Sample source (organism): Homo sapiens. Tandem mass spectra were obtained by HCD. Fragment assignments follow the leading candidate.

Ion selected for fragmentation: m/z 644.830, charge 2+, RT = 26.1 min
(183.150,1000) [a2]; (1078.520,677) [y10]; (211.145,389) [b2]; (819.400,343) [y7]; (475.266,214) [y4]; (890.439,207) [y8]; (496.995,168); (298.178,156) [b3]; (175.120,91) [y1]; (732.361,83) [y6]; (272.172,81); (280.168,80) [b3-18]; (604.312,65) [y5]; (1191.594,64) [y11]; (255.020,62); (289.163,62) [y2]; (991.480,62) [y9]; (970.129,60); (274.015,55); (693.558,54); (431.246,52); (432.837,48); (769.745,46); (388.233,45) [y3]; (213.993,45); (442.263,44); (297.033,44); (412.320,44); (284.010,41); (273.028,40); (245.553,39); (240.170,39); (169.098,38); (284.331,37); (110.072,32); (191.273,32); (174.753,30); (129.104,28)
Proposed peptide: PLSTASQESVNR
Match probability: 99%
Other contenders: none
Mods: none; Chemical formula: C52H89N17O21; Share of listed intensity explained: 75%; Bond coverage: 11 of 11